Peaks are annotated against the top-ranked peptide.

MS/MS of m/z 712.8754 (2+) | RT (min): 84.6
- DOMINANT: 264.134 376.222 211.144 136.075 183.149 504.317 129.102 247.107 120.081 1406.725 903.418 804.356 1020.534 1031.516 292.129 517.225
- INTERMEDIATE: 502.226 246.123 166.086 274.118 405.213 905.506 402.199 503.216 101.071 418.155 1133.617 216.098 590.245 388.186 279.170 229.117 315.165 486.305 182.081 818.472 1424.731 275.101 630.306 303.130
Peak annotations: a1 101.071, imm F 120.081, imm Y 136.075, y1 166.086, internal-PL-CO 183.149, internal-PL 211.144, internal-SQ 216.098, internal-LD 229.117, a2 264.134, b2-H2O 274.118, b2-NH3 275.101, y2 279.170, b2 292.129, internal-SSQ 303.130, internal-SQV 315.165, y3 376.222, b3-NH3 388.186, internal-SSQV 402.199, b3 405.213, internal-DSSQ 418.155, y4-H2O 486.305, b4-H2O 502.226, b4-NH3 503.216, y4 504.317, b5-NH3 590.245, b7-H2O 804.356, y7 818.472, b8-H2O 903.418, y8 905.506, y9 1020.534, b9-H2O 1031.516, y10 1133.617, p 1424.731
Candidate sequences: {"QYLDSSQVKPLF": "firm, 99%"}
Backbone bonds with an ion: 8 of 11; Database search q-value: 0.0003; Taxon: Homo sapiens; Neutral mass: 1423.736 Da; Order taken from the database: Q1-Y2, S6-V8

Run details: Sampled organism(s): Homo sapiens. Experimental condition: extract: MHC class I immunoprecipitated peptides. Was there a digestion step? No, the peptides were measured without protease treatment. Run on orbitrap.